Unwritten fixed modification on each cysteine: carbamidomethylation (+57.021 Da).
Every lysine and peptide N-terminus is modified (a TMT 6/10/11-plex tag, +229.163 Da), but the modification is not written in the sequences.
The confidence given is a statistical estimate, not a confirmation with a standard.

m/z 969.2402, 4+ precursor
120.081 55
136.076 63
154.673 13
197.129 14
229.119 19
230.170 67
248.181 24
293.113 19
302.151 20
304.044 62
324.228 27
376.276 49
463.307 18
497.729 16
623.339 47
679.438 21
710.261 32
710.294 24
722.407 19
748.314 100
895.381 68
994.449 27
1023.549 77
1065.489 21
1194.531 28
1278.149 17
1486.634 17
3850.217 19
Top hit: QCDDFVAEYEPLLLEILVEVMDPGFVCSK
Confidence: 0.90
Molecular formula: C169[13C]8H275N35[15N]2O53S3
Theoretical neutral mass: 3872.9332 Da
Precursor mass error: -0.4 ppm
Explained intensity: 77%
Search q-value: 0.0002
Source protein: Prosaposin (Psap, Q61207)
Precursor neutral mass: 3872.932 Da
Stretches of unproven order: Q1-D4, Y9-E10, P11-D22, P23-F25
Matched peaks: 376.28 -> y1 +K | 463.31 -> y2 +S | 623.34 -> y3 +C | 722.41 -> y4 +V | 1023.55 -> y7 +PGF | 748.31 -> b4 | 895.38 -> b5 +F | 994.45 -> b6 +V | 1065.49 -> b7 +A | 1194.53 -> b8 +E | 1486.63 -> b10 +YE | 229.12 -> VE internal | 293.11 -> EY internal | 302.15 -> PGF internal | 324.23 -> PLL internal | 679.44 -> PLLLEI internal | 120.08 -> imm F | 136.08 -> imm Y | 230.17 -> intact tag

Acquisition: Taxonomy: Mus musculus. Sample conditions: material: liver. Enzymatic digestion was performed using trypsin. Instrument = Q Exactive HF.